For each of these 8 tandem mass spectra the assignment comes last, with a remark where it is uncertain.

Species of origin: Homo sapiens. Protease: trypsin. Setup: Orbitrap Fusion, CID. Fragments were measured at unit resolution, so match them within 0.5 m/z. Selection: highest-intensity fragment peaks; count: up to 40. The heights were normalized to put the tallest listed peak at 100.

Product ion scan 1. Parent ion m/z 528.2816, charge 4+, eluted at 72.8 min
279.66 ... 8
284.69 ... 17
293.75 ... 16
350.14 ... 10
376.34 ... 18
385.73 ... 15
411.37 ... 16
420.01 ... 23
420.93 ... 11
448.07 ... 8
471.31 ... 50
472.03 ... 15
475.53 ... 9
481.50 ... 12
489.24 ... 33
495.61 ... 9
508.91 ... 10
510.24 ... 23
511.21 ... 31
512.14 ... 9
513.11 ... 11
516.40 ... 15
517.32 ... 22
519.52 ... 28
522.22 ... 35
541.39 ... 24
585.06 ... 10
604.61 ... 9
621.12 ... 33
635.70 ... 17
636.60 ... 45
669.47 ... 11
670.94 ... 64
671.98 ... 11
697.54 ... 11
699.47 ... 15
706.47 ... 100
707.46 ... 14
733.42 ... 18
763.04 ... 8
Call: no confident match

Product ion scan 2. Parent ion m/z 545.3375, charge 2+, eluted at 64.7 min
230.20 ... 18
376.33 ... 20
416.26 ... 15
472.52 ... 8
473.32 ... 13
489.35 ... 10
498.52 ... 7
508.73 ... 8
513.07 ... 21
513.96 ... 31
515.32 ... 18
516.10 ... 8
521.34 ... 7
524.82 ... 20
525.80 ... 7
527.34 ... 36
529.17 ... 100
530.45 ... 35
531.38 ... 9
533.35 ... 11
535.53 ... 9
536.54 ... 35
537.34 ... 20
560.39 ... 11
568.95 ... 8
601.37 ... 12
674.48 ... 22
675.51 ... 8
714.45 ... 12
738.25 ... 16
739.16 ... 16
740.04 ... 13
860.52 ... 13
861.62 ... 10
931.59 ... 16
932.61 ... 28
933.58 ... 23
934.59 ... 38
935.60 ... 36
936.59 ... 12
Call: (tmt)-GTTGAPK(tmt)
Conf.: doubtful, 30%
Identified fragments: 376.33 = y1+; 473.32 = y2+; 489.35 = b3+; 527.34 = y3-NH3+; 536.54 = p-H2O++; 601.37 = y4+; 714.45 = b6+

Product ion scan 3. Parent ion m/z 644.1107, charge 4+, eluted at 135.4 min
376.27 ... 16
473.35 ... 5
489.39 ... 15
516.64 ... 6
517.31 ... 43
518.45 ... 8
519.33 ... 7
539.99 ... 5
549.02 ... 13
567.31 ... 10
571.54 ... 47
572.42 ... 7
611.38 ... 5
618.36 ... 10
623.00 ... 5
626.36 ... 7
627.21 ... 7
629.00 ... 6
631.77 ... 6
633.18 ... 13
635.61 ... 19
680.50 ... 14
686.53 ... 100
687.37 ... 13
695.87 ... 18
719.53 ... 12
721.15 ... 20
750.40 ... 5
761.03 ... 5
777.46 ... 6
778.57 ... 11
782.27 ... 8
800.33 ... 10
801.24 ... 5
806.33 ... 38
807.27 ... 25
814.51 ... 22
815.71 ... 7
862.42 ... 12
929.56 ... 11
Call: (tmt)-ATDETDRDIIREPLTELK(tmt)
Conf.: fairly confident, 95%
Monoisotopic mass: 2572.4114 Da | Cleavages seen: 9 of 17 | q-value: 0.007
Identified fragments: 376.27 = y1+; 489.39 = y2+; 517.31 = b3+; 518.45 = b3+ isotope; 549.02 = b12+++; 567.31 = b8++; 571.54 = y12+++; 618.36 = y3+ or a4+; 680.50 = b10++; 686.53 = y15+++; 695.87 = b16+++; 719.53 = y4+; 721.15 = y10++; 778.57 = y11++; 862.42 = b6+; 929.56 = y6+

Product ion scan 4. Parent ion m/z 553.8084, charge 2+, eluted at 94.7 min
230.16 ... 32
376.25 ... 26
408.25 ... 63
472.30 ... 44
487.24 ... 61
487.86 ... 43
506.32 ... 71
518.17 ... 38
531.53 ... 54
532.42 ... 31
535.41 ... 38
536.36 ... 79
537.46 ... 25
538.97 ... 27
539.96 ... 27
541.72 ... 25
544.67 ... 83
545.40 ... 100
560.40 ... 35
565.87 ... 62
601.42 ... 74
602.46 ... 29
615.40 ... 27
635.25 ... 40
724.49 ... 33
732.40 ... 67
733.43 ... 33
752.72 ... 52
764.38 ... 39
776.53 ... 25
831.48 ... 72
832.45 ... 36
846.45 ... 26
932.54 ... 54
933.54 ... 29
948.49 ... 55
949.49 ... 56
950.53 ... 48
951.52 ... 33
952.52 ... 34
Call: (tmt)-LEEMVTR
Conf.: fairly confident, 95%
Monoisotopic mass: 1105.6004 Da | Cleavages seen: 6 of 6 | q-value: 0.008
Identified fragments: 472.30 = b2+; 506.32 = y4+; 544.67 = p-H2O++; 601.42 = b3+; 602.46 = b3+ isotope; 635.25 = y5+; 732.40 = b4+; 733.43 = b4+ isotope; 764.38 = y6+; 831.48 = b5+; 832.45 = b5+ isotope; 932.54 = b6+; 933.54 = b6+ isotope

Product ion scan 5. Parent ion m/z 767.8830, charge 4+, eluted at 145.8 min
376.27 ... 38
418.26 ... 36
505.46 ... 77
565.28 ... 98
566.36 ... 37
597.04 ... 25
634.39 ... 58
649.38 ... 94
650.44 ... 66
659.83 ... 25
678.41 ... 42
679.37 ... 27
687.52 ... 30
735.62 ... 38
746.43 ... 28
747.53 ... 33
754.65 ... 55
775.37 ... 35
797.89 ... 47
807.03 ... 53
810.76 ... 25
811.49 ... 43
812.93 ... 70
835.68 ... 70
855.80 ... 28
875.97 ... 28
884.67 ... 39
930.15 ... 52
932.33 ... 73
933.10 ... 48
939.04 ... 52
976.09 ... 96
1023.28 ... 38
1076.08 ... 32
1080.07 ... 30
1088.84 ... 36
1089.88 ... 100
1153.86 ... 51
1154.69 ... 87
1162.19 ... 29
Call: (tmt)-MVTSLNEDNESVTVEWIENGDTK(tmt)
Conf.: tentative, 60%
Identified fragments: 376.27 = y1+; 649.38 = y4+; 746.43 = y5-NH3+; 775.37 = b12++; 810.76 = y12++; 1080.07 = b17-H2O++; 1153.86 = b18++; 1154.69 = y18++

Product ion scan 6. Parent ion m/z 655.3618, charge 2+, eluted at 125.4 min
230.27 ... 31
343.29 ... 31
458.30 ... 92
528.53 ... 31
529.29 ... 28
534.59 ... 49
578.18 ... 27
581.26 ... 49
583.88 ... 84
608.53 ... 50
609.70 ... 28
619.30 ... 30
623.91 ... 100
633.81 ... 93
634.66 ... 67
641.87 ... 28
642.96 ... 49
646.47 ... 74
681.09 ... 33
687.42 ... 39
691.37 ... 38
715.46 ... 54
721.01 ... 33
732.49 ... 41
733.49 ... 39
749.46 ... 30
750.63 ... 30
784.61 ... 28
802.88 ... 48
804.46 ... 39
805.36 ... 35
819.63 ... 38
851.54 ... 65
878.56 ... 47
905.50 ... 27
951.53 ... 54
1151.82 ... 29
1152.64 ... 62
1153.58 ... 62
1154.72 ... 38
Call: (tmt)-EFLLSMANR
Conf.: leaning, 80%
Identified fragments: 578.18 = y5+; 619.30 = b3+; 646.47 = p-H2O++; 691.37 = y6+; 732.49 = b4+; 804.46 = y7+; 819.63 = b5+; 951.53 = y8+

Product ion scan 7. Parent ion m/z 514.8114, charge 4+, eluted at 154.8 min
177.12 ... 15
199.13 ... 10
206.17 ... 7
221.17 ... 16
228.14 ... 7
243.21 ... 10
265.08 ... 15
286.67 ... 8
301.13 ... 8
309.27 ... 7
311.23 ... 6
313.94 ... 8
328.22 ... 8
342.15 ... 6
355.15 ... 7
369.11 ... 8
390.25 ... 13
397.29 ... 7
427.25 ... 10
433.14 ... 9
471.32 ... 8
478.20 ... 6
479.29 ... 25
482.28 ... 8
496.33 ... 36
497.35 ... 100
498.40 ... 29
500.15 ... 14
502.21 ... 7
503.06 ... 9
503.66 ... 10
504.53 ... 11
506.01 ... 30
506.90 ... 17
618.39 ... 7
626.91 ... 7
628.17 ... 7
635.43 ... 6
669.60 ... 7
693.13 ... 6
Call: no reliable match

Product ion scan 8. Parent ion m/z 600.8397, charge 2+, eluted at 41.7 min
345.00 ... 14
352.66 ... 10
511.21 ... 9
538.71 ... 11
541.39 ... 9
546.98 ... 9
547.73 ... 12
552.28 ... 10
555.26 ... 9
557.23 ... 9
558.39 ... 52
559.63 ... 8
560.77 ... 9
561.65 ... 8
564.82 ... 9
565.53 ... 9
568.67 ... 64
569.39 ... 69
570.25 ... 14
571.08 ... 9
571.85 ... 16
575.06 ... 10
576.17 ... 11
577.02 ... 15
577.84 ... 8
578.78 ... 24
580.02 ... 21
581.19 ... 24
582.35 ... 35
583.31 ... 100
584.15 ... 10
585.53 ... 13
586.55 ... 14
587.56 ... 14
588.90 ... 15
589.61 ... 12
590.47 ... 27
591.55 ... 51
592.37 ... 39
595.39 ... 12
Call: unknown